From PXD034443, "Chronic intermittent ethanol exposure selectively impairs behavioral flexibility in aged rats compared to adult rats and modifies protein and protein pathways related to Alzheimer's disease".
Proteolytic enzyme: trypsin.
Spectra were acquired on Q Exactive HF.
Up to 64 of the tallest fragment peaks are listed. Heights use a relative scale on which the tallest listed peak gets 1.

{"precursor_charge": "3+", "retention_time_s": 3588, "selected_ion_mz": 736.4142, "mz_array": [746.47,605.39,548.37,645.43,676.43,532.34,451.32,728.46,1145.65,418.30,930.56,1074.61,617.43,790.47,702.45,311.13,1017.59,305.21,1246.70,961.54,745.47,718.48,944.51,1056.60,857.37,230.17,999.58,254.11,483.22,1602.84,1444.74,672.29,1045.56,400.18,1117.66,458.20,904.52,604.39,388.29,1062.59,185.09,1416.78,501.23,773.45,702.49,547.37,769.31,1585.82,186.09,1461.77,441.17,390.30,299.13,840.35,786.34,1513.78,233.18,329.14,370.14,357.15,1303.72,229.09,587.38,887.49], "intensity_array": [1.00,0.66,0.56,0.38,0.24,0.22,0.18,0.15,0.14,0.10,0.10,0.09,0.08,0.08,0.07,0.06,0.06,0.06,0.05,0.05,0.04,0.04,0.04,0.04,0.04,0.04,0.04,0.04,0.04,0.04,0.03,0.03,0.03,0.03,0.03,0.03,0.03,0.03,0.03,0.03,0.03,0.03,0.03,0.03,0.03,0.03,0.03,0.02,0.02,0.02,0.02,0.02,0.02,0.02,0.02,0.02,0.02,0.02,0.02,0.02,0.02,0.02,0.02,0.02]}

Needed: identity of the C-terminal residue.
Lysine [K].

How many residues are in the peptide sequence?
The peptide is 17 residues long.

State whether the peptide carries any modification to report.
Yes (a TMTpro tag on the N-terminus and a TMTpro tag on K17).

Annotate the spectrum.
185.09 [internal PS] | 186.09 [internal NA] | 229.09 [internal NN] | 305.21 [tag ion] | 329.14 [internal PSSG] | 357.15 [internal GNNA] | 390.30 [a_1] | 400.18 [internal PSSGA] | 418.30 [b_1] | 451.32 [y_1] | 501.23 [internal PSSGAT] | 532.34 [b_2] | 548.37 [y_2] | 587.38 [y_3-H2O] | 605.39 [y_3] | 617.43 [a_3] | 645.43 [b_3] | 676.43 [y_4] | 718.48 [a_4] | 728.46 [b_4-H2O] | 746.47 [b_4] | 773.45 [y_5-NH3] | 790.47 [y_5] | 887.49 [y_6-NH3] | 904.52 [y_6] | 930.56 [b_6] | 944.51 [y_7-NH3] | 961.54 [y_7] | 999.58 [b_7-H2O] | 1017.59 [b_7] | 1045.56 [y_8-NH3] | 1056.60 [b_8-H2O] | 1062.59 [y_8] | 1074.61 [b_8] | 1117.66 [a_9] | 1145.65 [b_9] | 1246.70 [b_10] | 1303.72 [b_11] | 1444.74 [y_13-NH3] | 1461.77 [y_13] | 1585.82 [b_14-NH3] | 1602.84 [b_14]

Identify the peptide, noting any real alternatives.
(+304.21)-LNITPSSGATGNNAGPK(+304.21)
Reliability: 0.99
Other candidates: none close

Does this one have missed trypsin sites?
Count: 0.

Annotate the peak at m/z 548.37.
The annotation at m/z 548.37 is y_2, which stands for the last 2 residues (PK), charge 1+.

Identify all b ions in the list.
b1, b2, b3, b4, b6, b7, b8, b9, b10, b11 and b14.

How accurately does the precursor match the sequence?
Calc. m/z 736.4140, error +0.2 ppm.